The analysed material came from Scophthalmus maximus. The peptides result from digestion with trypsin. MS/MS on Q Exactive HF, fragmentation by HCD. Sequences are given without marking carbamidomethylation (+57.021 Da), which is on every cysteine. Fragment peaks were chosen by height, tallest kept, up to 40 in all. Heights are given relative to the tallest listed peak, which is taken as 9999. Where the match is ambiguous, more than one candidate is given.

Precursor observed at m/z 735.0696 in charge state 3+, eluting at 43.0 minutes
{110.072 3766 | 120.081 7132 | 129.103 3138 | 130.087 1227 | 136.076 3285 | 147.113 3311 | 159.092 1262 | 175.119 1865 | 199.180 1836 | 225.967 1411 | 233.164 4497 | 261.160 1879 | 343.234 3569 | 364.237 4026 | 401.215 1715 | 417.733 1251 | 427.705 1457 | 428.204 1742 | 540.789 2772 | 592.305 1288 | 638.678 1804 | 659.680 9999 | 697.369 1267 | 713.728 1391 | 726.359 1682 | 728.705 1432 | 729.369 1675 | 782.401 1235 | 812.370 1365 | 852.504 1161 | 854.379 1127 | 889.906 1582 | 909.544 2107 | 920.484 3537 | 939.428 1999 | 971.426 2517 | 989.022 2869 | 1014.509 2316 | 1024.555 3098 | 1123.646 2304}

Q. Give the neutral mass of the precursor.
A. Subtract 1.00728 from the m/z and multiply the result by 3: 2202.187 Da.

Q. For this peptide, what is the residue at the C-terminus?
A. K, that is, lysine.

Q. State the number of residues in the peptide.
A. Number of residues: 20.

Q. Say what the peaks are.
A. 147.113 is y(1) +K; 343.234 is y(3) +PV; 852.504 is y(8); 909.544 is y(9) +G; 1024.555 is y(10) +N[Deamidated]; 1123.646 is y(11) +V; 782.401 is y(15)++; 920.484 is y(17)++ +YL; 989.022 is y(18)++ +H; 659.680 is y(18)+++; 364.237 is b(3) +LLH; 417.733 is b(7)++; 540.789 is b(9)++ +VM[Oxidation]; 129.103 is y(1)-H2O; 130.087 is y(1)-NH3; 199.180 is a(2); 110.072 is imm. H; 136.076 is imm. Y

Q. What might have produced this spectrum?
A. LLHYLGHVM[Oxidation]VN[Deamidated]GPTTPLPVK
Chance of being right: 99%